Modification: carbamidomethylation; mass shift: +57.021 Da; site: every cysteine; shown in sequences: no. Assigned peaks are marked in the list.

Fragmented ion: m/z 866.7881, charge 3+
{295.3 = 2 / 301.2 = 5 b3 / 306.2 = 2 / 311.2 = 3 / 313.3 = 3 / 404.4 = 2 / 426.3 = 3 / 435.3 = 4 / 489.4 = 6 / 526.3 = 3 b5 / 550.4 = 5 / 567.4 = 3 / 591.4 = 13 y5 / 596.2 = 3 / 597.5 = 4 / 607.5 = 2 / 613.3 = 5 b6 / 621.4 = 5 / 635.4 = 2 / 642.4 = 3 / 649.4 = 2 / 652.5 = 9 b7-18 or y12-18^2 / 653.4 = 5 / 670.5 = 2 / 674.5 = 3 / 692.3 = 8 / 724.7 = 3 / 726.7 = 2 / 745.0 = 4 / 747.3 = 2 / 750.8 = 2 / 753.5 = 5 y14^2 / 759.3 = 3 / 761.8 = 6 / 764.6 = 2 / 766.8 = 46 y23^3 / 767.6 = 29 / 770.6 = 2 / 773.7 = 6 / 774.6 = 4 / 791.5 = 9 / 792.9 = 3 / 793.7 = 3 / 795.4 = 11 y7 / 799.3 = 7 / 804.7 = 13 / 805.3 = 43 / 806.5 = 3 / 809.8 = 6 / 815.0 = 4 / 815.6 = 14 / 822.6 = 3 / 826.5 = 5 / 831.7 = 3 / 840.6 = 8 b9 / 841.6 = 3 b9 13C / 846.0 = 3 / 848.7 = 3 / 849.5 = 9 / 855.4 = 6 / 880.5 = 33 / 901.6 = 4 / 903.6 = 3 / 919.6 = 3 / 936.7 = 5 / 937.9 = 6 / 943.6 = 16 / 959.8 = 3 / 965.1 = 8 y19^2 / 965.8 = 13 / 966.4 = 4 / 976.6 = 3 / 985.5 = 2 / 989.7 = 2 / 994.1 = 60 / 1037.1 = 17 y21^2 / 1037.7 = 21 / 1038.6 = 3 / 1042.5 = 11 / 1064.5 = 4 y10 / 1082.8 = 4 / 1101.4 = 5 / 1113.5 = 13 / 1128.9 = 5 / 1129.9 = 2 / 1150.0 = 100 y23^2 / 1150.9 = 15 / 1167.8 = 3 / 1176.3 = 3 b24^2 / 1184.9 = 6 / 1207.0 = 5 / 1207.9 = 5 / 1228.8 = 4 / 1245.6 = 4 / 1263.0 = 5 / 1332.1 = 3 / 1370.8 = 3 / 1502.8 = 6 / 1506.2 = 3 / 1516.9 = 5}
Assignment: SVNPQSGGLPGVLATRPGDFGLTETK (high, 99%)
Modified residues: none
Chemical formula: C113H184N32O38
Mass error: -0.9 ppm
Explained intensity: 30%
Cleavages seen: 10 of 25
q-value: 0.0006
Residues whose order the peaks leave open: S1-N3, P4-Q5, G8-L9, P10-V12, L13-R16, P17-D19, F20-G21, L22-E24, T25-K26

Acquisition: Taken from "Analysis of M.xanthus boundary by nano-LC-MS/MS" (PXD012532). Material from Myxococcus xanthus DK 1622 was analysed. Experimental condition: strain: DK1622; material: colony cells from interaction zone; medium: CTT agar (1.5%); pairing: wild type with wild type (non-boundary); genotype: wild type. Proteins were cut into peptides with trypsin. How were the spectra acquired? On LTQ Orbitrap Velos, using CID. Fragment masses are of low resolution, good to about 0.5 m/z.